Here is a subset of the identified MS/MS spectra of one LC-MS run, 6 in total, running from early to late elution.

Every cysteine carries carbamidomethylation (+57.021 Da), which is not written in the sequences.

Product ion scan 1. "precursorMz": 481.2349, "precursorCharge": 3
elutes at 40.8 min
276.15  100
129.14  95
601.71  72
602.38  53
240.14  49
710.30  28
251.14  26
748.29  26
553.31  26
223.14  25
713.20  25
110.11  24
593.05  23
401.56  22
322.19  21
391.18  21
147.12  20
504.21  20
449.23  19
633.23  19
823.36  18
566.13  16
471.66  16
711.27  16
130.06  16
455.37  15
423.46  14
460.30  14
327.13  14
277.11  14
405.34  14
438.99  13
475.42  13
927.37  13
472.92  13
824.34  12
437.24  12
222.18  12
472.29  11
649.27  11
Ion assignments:
- y2, 276.15
- y3, 391.18
- y4, 504.21
- y5, 633.23
- y6, 748.29
- y7++, 438.99
- y9++, 553.31
- y10++, 601.71
- y10+++, 401.56
- b2, 240.14
- b5, 566.13
- b7++, 405.34
- b11+++, 423.46
- b2-NH3, 223.14
- precursor-H2O+++, 475.42
Interpretation: (-17.03)-QKPNDKDELDTR
P(correct): 99%
Modifications: cyclisation to pyroglutamate on the N-terminus | Calculated monoisotopic mass: 1440.6845 Da | From protein: Midasin (Mdn1, A2ANY6)

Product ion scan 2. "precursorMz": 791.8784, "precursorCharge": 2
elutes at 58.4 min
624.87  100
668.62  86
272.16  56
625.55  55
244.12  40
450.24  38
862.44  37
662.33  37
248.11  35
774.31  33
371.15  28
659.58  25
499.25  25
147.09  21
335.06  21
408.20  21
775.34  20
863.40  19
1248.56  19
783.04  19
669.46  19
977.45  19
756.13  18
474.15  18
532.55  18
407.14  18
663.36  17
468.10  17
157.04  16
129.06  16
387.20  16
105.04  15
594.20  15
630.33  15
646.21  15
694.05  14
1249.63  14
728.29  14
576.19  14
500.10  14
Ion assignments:
- y2, 272.16
- y3, 371.15
- y4, 499.25
- y5, 662.33
- y7, 862.44
- y8, 977.45
- y10++, 576.19
- y11, 1248.56
- y11++, 624.87
- y12++, 668.62
- b2, 248.11
- b3, 335.06
- y1-H2O, 157.04
- precursor-H2O++, 783.04
- y5 isotope, 663.36
- y7 isotope, 863.40
- y11 isotope, 1249.63
Interpretation: SCSPSSDSIYKVPR
P(correct): 99%
Modifications: only the fixed ones | Calculated monoisotopic mass: 1581.7457 Da | From protein: Embryonal Fyn-associated substrate (Efs, Q64355)

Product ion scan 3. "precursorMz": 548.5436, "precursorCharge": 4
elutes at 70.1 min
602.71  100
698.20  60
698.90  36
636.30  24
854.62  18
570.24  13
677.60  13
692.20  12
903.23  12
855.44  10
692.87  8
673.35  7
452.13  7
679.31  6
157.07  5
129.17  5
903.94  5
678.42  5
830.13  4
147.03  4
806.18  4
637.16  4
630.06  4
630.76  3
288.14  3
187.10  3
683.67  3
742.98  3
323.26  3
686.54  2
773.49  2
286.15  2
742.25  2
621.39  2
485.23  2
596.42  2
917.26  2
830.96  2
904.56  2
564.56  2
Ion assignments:
- y1, 147.03
- y5, 485.23
- y12++, 677.60
- y14++, 806.18
- y15++, 854.62
- y15+++, 570.24
- y16++, 903.23
- y16+++, 602.71
- y17+++, 636.30
- y19+++, 698.20
- b2, 157.07
- b3, 286.15
- y19-H2O+++ or b7-NH3, 692.20
Interpretation: VGETPPKEPQDRLQMPAGLK
P(correct): 99%
Modifications: none | Calculated monoisotopic mass: 2190.1467 Da | From protein: SPOC domain-containing protein 1 (Spocd1, B1ASB6)

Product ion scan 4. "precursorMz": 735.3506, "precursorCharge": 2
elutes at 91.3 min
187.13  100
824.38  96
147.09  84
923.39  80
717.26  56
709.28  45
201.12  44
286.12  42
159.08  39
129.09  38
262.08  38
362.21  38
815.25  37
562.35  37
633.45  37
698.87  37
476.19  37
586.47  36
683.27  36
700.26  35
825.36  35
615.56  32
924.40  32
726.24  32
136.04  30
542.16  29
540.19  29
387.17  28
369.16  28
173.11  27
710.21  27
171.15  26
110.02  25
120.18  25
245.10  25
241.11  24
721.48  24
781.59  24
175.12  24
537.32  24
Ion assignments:
- y1, 147.09
- y3, 362.21
- y5, 562.35
- y6, 709.28
- y7, 824.38
- y8, 923.39
- y9++, 542.16
- b2, 187.13
- b3, 286.12
- b4, 387.17
- y1-H2O, 129.09
- b4-H2O, 369.16
- a2, 159.08
- precursor-H2O++, 726.24
- immonium F, 120.18
- y6 isotope, 710.21
- y7 isotope, 825.36
- y8 isotope, 924.40
Interpretation: DAVTCVDFSLNTK
P(correct): 99%
Modifications: only the fixed ones | Calculated monoisotopic mass: 1468.6868 Da | From protein: POC1 centriolar protein homolog A (Poc1a, Q8JZX3)

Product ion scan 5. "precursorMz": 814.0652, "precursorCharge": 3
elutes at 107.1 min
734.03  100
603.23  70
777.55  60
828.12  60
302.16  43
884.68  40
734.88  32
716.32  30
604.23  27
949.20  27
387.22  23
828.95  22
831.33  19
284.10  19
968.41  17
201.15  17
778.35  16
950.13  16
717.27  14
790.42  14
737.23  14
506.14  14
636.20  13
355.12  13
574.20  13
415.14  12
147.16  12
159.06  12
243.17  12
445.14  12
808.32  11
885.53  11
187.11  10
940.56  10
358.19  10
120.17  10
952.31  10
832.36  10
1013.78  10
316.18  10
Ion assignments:
- y4, 506.14
- y5, 603.23
- y6, 716.32
- y7, 831.33
- y8, 968.41
- y12++, 734.03
- y13++, 777.55
- y14++, 828.12
- y15++, 884.68
- y16++, 949.20
- y17++, 1013.78
- b2, 187.11
- b4, 415.14
- b13++, 737.23
- b3-H2O, 284.10
- a2, 159.06
- b3 or y5++, 302.16
- precursor-H2O+++, 808.32
- y5 isotope, 604.23
- y6 isotope, 717.27
- y7 isotope, 832.36
Interpretation: VSDIEELTSPQCLHDLPPFSR
P(correct): 99%
Modifications: only the fixed ones | Calculated monoisotopic mass: 2439.1740 Da | From protein: Condensin-2 complex subunit G2 (Ncapg2, Q6DFV1)

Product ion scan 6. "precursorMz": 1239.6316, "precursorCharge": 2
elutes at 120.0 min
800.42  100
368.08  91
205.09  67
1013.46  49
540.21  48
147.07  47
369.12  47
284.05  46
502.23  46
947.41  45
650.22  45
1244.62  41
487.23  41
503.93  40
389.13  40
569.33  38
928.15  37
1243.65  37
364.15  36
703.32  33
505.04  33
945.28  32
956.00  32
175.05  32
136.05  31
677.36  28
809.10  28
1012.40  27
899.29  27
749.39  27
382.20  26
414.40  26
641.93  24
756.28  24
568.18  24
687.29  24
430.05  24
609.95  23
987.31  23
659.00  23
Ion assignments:
- y1, 175.05
- y3, 389.13
- y4, 502.23
- y6, 687.29
- y7, 800.42
- y9, 1012.40
- y12, 1243.65
- y19++, 956.00
- b2, 205.09
- b3, 368.08
- b5, 568.18
- a5, 540.21
- y15-H2O++ or y15-NH3++, 749.39
- immonium Y, 136.05
Interpretation: GM(+15.99)YLSPEGLTAVSGSPDLANLTLR
P(correct): 90%
Modifications: oxidation on M2 | Calculated monoisotopic mass: 2477.2472 Da | From protein: REST corepressor 2 (Rcor2, Q8C796)

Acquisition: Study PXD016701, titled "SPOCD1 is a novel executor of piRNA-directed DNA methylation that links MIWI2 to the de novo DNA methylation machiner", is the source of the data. Taxon: Mus musculus. Experimental condition: material: foetal testis; time: embryonic day 16.5; genotype: Spocd1 HA-tagged (Spocd1HA/+); treatment: benzonase; extract: anti-HA immunoprecipitation. The peptides come from proteins digested with trypsin. Fragmentation by HCD; spectra measured on Orbitrap Fusion Lumos. Fragment m/z values are accurate only to about 0.5.